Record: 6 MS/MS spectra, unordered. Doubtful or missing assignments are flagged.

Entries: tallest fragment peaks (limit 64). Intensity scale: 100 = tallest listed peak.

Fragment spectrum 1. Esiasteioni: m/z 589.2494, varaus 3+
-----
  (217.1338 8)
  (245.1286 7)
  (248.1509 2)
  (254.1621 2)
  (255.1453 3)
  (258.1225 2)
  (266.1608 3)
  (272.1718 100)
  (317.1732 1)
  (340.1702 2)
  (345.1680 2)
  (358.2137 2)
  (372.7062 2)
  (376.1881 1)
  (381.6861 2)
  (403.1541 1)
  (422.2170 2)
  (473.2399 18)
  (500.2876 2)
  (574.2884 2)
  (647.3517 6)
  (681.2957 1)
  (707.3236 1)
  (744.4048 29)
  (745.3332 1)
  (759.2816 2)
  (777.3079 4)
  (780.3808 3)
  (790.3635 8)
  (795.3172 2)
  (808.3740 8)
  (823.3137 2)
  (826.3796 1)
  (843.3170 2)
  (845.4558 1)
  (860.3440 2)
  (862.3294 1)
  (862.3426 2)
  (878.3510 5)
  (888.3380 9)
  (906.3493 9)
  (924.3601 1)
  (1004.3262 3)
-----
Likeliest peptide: HKS(ph)SS(ph)SFTPFIDPR
How sure: 25%
Alternative assignments: HKS(ph)SSS(ph)FTPFIDPR [20%]; HKSS(ph)S(ph)SFTPFIDPR [15%]; HKSS(ph)SS(ph)FTPFIDPR [15%]
The peaks do not settle the modification site.
Neutral mass: 1764.726 Da
Peak annotations (best match):
-----
  (217.1338 8) <int(PF-CO)>
  (245.1286 7) <int(PF)>
  (248.1509 2) <b2-H2O>
  (254.1621 2) <y2-H2O>
  (255.1453 3) <y2-NH3>
  (258.1225 2) <?>
  (266.1608 3) <b2>
  (272.1718 100) <y2>
  (317.1732 1) <?>
  (340.1702 2) <?>
  (345.1680 2) <?>
  (358.2137 2) <int(PFI)>
  (372.7062 2) <y6^2>
  (376.1881 1) <int(FID)>
  (381.6861 2) <?>
  (403.1541 1) <?>
  (422.2170 2) <b4-H3PO4>
  (473.2399 18) <int(PFID)>
  (500.2876 2) <y4>
  (574.2884 2) <?>
  (647.3517 6) <y5>
  (681.2957 1) <?>
  (707.3236 1) <?>
  (744.4048 29) <y6>
  (745.3332 1) <?>
  (759.2816 2) <?>
  (777.3079 4) <?>
  (780.3808 3) <?>
  (790.3635 8) <?>
  (795.3172 2) <?>
  (808.3740 8) <?>
  (823.3137 2) <b7-H3PO4>
  (826.3796 1) <?>
  (843.3170 2) <?>
  (845.4558 1) <y7>
  (860.3440 2) <?>
  (862.3294 1) <?>
  (862.3426 2) <?>
  (878.3510 5) <?>
  (888.3380 9) <?>
  (906.3493 9) <?>
  (924.3601 1) <b8-H3PO4>
  (1004.3262 3) <b8-H2O>
-----

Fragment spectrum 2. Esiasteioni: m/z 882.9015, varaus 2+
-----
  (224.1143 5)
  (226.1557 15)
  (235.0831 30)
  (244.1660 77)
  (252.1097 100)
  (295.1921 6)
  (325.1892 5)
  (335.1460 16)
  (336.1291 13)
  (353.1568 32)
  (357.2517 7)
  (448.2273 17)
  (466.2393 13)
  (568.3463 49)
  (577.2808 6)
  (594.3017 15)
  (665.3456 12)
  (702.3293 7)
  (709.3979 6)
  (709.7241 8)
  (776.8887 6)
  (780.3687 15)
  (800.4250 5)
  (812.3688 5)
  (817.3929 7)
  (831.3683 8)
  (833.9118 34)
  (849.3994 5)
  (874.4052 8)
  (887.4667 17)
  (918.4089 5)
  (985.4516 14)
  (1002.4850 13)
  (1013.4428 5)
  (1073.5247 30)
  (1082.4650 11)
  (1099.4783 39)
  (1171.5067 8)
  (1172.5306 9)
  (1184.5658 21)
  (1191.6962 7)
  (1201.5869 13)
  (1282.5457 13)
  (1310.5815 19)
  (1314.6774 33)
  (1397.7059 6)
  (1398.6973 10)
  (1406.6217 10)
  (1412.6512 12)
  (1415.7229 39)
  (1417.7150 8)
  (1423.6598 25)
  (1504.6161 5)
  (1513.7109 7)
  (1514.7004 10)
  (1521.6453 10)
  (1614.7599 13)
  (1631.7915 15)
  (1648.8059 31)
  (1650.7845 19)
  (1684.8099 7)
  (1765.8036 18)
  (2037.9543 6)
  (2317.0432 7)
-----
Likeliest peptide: NHTLQADSYS(ph)PNLPK
How sure: 98%
PTMs: phosphorylation on S10 | Calculated mass: 1763.7880 Da | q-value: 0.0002 | Source protein: Tyrosine-protein phosphatase non-receptor type 22 (PTPN22, Q9Y2R2) | Organism: Homo sapiens | Neutral mass: 1763.788 Da
Peak annotations:
-----
  (224.1143 5) <a2>
  (226.1557 15) <y2-H2O>
  (235.0831 30) <b2-NH3>
  (244.1660 77) <y2>
  (252.1097 100) <b2>
  (295.1921 6) <?>
  (325.1892 5) <int(PNL)>
  (335.1460 16) <b3-H2O>
  (336.1291 13) <b3-NH3>
  (353.1568 32) <b3>
  (357.2517 7) <y3>
  (448.2273 17) <b4-H2O>
  (466.2393 13) <b4>
  (568.3463 49) <y5>
  (577.2808 6) <b5-NH3>
  (594.3017 15) <b5>
  (665.3456 12) <b6>
  (702.3293 7) <?>
  (709.3979 6) <?>
  (709.7241 8) <?>
  (776.8887 6) <y14-H3PO4^2>
  (780.3687 15) <b7>
  (800.4250 5) <y7-H3PO4>
  (812.3688 5) <?>
  (817.3929 7) <?>
  (831.3683 8) <?>
  (833.9118 34) <prec-H3PO4^2>
  (849.3994 5) <b8-H2O>
  (874.4052 8) <?>
  (887.4667 17) <y8-H3PO4>
  (918.4089 5) <?>
  (985.4516 14) <y8>
  (1002.4850 13) <y9-H3PO4>
  (1013.4428 5) <b9-NH3>
  (1073.5247 30) <y10-H3PO4>
  (1082.4650 11) <y9-H2O>
  (1099.4783 39) <b10-H3PO4>
  (1171.5067 8) <y10>
  (1172.5306 9) <?>
  (1184.5658 21) <?>
  (1191.6962 7) <?>
  (1201.5869 13) <y11-H3PO4>
  (1282.5457 13) <y11-NH3>
  (1310.5815 19) <b12-H3PO4>
  (1314.6774 33) <y12-H3PO4>
  (1397.7059 6) <?>
  (1398.6973 10) <?>
  (1406.6217 10) <?>
  (1412.6512 12) <y12>
  (1415.7229 39) <y13-H3PO4>
  (1417.7150 8) <?>
  (1423.6598 25) <b13-H3PO4>
  (1504.6161 5) <b13-NH3>
  (1513.7109 7) <y13>
  (1514.7004 10) <?>
  (1521.6453 10) <b13>
  (1614.7599 13) <?>
  (1631.7915 15) <?>
  (1648.8059 31) <?>
  (1650.7845 19) <?>
  (1684.8099 7) <?>
  (1765.8036 18) <?>
  (2037.9543 6) <?>
  (2317.0432 7) <?>
-----

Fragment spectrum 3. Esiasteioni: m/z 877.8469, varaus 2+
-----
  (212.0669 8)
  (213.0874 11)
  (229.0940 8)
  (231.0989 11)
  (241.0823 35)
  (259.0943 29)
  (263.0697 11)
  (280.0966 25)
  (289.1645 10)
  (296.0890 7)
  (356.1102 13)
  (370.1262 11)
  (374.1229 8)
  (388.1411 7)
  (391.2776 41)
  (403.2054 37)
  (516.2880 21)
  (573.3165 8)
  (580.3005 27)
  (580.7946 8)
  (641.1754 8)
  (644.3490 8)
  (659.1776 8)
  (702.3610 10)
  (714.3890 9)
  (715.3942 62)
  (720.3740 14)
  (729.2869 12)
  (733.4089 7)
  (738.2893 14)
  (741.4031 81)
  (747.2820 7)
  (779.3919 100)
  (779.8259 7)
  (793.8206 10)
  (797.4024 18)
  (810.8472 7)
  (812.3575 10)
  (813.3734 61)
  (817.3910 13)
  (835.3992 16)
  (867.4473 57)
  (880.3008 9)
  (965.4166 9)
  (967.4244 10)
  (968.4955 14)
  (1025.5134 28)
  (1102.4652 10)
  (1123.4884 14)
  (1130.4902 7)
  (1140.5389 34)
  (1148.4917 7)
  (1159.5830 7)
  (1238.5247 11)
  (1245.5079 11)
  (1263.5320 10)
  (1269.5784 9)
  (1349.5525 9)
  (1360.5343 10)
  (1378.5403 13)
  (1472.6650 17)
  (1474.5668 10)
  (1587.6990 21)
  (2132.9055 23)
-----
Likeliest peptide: EEEEDGTGS(ph)PQLNNR
How sure: 99%
PTMs: phosphorylation on S9 | Calculated mass: 1753.6792 Da | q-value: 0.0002 | Source protein: Beta-arrestin-1 (ARRB1, P49407) | Organism: Homo sapiens | Neutral mass: 1753.679 Da
Peak annotations:
-----
  (212.0669 8) <?>
  (213.0874 11) <?>
  (229.0940 8) <?>
  (231.0989 11) <a2>
  (241.0823 35) <b2-H2O>
  (259.0943 29) <b2>
  (263.0697 11) <?>
  (280.0966 25) <?>
  (289.1645 10) <y2>
  (296.0890 7) <?>
  (356.1102 13) <int(EED-H2O)>
  (370.1262 11) <b3-H2O>
  (374.1229 8) <int(EED)>
  (388.1411 7) <b3>
  (391.2776 41) <?>
  (403.2054 37) <y3>
  (516.2880 21) <y4>
  (573.3165 8) <?>
  (580.3005 27) <?>
  (580.7946 8) <?>
  (641.1754 8) <?>
  (644.3490 8) <y5>
  (659.1776 8) <?>
  (702.3610 10) <?>
  (714.3890 9) <?>
  (715.3942 62) <?>
  (720.3740 14) <?>
  (729.2869 12) <?>
  (733.4089 7) <?>
  (738.2893 14) <?>
  (741.4031 81) <y6>
  (747.2820 7) <?>
  (779.3919 100) <?>
  (779.8259 7) <?>
  (793.8206 10) <?>
  (797.4024 18) <?>
  (810.8472 7) <?>
  (812.3575 10) <?>
  (813.3734 61) <?>
  (817.3910 13) <?>
  (835.3992 16) <?>
  (867.4473 57) <y8-H3PO4>
  (880.3008 9) <?>
  (965.4166 9) <y8>
  (967.4244 10) <?>
  (968.4955 14) <y9-H3PO4>
  (1025.5134 28) <y10-H3PO4>
  (1102.4652 10) <?>
  (1123.4884 14) <y10>
  (1130.4902 7) <?>
  (1140.5389 34) <y11-H3PO4>
  (1148.4917 7) <?>
  (1159.5830 7) <?>
  (1238.5247 11) <y11>
  (1245.5079 11) <?>
  (1263.5320 10) <?>
  (1269.5784 9) <y12-H3PO4>
  (1349.5525 9) <y12-H2O>
  (1360.5343 10) <?>
  (1378.5403 13) <?>
  (1472.6650 17) <?>
  (1474.5668 10) <?>
  (1587.6990 21) <?>
  (2132.9055 23) <?>
-----

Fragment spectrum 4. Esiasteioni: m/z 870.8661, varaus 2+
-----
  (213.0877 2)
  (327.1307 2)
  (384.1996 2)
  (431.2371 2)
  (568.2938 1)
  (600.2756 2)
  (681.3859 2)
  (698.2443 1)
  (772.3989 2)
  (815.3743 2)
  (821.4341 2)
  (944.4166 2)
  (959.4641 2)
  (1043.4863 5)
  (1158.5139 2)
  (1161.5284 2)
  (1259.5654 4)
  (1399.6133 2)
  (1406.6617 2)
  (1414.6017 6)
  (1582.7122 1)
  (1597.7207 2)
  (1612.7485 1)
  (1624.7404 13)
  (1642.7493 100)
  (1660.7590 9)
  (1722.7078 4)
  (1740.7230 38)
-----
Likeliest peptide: SRAS(ph)TDVEMTSSAYR
How sure: 65%
Alternative assignments: S(ph)RASTDVEMTSSAYR [25%]
The peaks do not settle the modification site.
Source protein: Histone-lysine N-methyltransferase NSD3 (NSD3, Q9BZ95) | Organism: Homo sapiens | Neutral mass: 1739.718 Da
Peak annotations (best match):
-----
  (213.0877 2) <?>
  (327.1307 2) <?>
  (384.1996 2) <b4-H3PO4>
  (431.2371 2) <?>
  (568.2938 1) <?>
  (600.2756 2) <b6-H3PO4>
  (681.3859 2) <?>
  (698.2443 1) <?>
  (772.3989 2) <?>
  (815.3743 2) <y7>
  (821.4341 2) <?>
  (944.4166 2) <y8>
  (959.4641 2) <?>
  (1043.4863 5) <y9>
  (1158.5139 2) <y10>
  (1161.5284 2) <?>
  (1259.5654 4) <y11>
  (1399.6133 2) <y13-H3PO4>
  (1406.6617 2) <?>
  (1414.6017 6) <?>
  (1582.7122 1) <?>
  (1597.7207 2) <?>
  (1612.7485 1) <?>
  (1624.7404 13) <?>
  (1642.7493 100) <?>
  (1660.7590 9) <?>
  (1722.7078 4) <?>
  (1740.7230 38) <prec>
-----

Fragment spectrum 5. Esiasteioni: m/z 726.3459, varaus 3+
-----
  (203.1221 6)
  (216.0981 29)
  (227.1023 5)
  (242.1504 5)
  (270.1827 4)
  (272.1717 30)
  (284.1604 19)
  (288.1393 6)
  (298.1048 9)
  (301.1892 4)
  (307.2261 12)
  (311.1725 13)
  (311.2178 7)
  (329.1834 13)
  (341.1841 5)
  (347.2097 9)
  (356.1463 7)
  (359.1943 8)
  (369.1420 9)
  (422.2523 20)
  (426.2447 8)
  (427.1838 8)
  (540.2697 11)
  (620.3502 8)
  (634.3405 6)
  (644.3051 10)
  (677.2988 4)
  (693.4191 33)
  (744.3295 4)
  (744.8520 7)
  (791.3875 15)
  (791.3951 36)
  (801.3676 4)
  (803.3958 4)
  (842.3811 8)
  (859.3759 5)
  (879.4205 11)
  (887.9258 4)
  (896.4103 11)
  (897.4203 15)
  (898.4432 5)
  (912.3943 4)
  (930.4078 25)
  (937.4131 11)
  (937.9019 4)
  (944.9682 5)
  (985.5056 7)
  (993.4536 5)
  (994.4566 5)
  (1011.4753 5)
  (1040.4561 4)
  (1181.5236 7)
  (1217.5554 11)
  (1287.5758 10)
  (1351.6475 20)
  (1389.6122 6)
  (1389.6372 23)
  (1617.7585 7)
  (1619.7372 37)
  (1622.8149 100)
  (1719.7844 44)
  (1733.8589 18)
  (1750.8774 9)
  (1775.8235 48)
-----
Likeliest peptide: NTLQPEEALSTSDPRVS(ph)PR
How sure: 90%
PTMs: phosphorylation on S17 | Calculated mass: 2176.0161 Da | Source protein: Caspase recruitment domain-containing protein 11 (CARD11, Q9BXL7) | Organism: Homo sapiens | Neutral mass: 2176.016 Da
Peak annotations:
-----
  (203.1221 6) <?>
  (216.0981 29) <b2>
  (227.1023 5) <?>
  (242.1504 5) <?>
  (270.1827 4) <?>
  (272.1717 30) <y2>
  (284.1604 19) <?>
  (288.1393 6) <?>
  (298.1048 9) <?>
  (301.1892 4) <a3>
  (307.2261 12) <?>
  (311.1725 13) <b3-H2O>
  (311.2178 7) <?>
  (329.1834 13) <b3>
  (341.1841 5) <?>
  (347.2097 9) <y6-H3PO4^2>
  (356.1463 7) <int(PEE)>
  (359.1943 8) <?>
  (369.1420 9) <?>
  (422.2523 20) <?>
  (426.2447 8) <?>
  (427.1838 8) <int(PEEA)>
  (540.2697 11) <int(PEEAL)>
  (620.3502 8) <?>
  (634.3405 6) <y12-H3PO4^2>
  (644.3051 10) <?>
  (677.2988 4) <?>
  (693.4191 33) <y6-H3PO4>
  (744.3295 4) <?>
  (744.8520 7) <?>
  (791.3875 15) <?>
  (791.3951 36) <y6>
  (801.3676 4) <?>
  (803.3958 4) <?>
  (842.3811 8) <?>
  (859.3759 5) <?>
  (879.4205 11) <?>
  (887.9258 4) <?>
  (896.4103 11) <?>
  (897.4203 15) <?>
  (898.4432 5) <?>
  (912.3943 4) <?>
  (930.4078 25) <?>
  (937.4131 11) <?>
  (937.9019 4) <?>
  (944.9682 5) <?>
  (985.5056 7) <?>
  (993.4536 5) <y8>
  (994.4566 5) <y8 iso1>
  (1011.4753 5) <?>
  (1040.4561 4) <?>
  (1181.5236 7) <y10>
  (1217.5554 11) <?>
  (1287.5758 10) <?>
  (1351.6475 20) <?>
  (1389.6122 6) <?>
  (1389.6372 23) <?>
  (1617.7585 7) <?>
  (1619.7372 37) <?>
  (1622.8149 100) <y15-H3PO4>
  (1719.7844 44) <?>
  (1733.8589 18) <?>
  (1750.8774 9) <y16-H3PO4>
  (1775.8235 48) <?>
-----

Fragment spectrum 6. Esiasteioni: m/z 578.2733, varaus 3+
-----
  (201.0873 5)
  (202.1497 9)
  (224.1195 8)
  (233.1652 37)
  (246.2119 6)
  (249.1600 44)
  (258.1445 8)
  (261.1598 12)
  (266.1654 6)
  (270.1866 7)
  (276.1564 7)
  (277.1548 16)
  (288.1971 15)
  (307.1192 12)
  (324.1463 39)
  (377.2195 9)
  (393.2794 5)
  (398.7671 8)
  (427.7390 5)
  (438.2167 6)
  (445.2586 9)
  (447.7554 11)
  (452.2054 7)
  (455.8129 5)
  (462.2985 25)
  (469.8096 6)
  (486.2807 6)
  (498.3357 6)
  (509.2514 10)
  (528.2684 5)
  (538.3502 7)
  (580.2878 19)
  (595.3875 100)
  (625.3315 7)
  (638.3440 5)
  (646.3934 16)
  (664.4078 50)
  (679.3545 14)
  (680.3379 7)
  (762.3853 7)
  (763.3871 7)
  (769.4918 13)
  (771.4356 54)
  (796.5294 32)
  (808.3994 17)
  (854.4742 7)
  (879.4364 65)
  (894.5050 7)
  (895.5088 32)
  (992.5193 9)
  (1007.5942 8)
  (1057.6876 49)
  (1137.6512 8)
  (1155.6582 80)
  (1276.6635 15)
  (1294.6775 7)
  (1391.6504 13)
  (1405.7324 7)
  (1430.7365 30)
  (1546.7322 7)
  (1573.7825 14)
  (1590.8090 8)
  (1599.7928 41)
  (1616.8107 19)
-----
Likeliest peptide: WHQVETT(ph)PLREEK
How sure: 90%
PTMs: phosphorylation on T7 | Calculated mass: 1731.7981 Da | Source protein: Myosin phosphatase Rho-interacting protein (MPRIP, Q6WCQ1) | Organism: Homo sapiens | Neutral mass: 1731.798 Da
Peak annotations:
-----
  (201.0873 5) <?>
  (202.1497 9) <?>
  (224.1195 8) <?>
  (233.1652 37) <?>
  (246.2119 6) <?>
  (249.1600 44) <?>
  (258.1445 8) <y2-H2O>
  (261.1598 12) <?>
  (266.1654 6) <?>
  (270.1866 7) <?>
  (276.1564 7) <y2>
  (277.1548 16) <?>
  (288.1971 15) <?>
  (307.1192 12) <?>
  (324.1463 39) <b2>
  (377.2195 9) <y6-H2O^2>
  (393.2794 5) <?>
  (398.7671 8) <?>
  (427.7390 5) <y7-H3PO4^2>
  (438.2167 6) <?>
  (445.2586 9) <?>
  (447.7554 11) <?>
  (452.2054 7) <b3>
  (455.8129 5) <?>
  (462.2985 25) <?>
  (469.8096 6) <?>
  (486.2807 6) <?>
  (498.3357 6) <?>
  (509.2514 10) <?>
  (528.2684 5) <?>
  (538.3502 7) <?>
  (580.2878 19) <?>
  (595.3875 100) <?>
  (625.3315 7) <?>
  (638.3440 5) <?>
  (646.3934 16) <?>
  (664.4078 50) <?>
  (679.3545 14) <?>
  (680.3379 7) <?>
  (762.3853 7) <?>
  (763.3871 7) <?>
  (769.4918 13) <?>
  (771.4356 54) <y6>
  (796.5294 32) <?>
  (808.3994 17) <?>
  (854.4742 7) <y7-H3PO4>
  (879.4364 65) <?>
  (894.5050 7) <?>
  (895.5088 32) <?>
  (992.5193 9) <?>
  (1007.5942 8) <?>
  (1057.6876 49) <?>
  (1137.6512 8) <?>
  (1155.6582 80) <?>
  (1276.6635 15) <?>
  (1294.6775 7) <?>
  (1391.6504 13) <y11-H2O>
  (1405.7324 7) <?>
  (1430.7365 30) <?>
  (1546.7322 7) <y12>
  (1573.7825 14) <?>
  (1590.8090 8) <?>
  (1599.7928 41) <?>
  (1616.8107 19) <?>
-----

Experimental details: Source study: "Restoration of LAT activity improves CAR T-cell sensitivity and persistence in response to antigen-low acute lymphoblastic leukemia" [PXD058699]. Species: Homo sapiens. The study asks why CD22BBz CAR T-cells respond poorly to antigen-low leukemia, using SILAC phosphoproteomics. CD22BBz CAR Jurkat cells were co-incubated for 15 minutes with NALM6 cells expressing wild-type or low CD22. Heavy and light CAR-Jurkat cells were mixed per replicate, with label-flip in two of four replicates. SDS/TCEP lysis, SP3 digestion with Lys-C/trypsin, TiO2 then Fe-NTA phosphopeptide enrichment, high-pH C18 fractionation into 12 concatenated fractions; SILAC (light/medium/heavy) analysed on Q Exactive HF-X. Enzyme used for proteolysis: trypsin. The mass spectrometer was Q Exactive HF-X. The software merged each recognised isotope cluster into one peak at charge 1.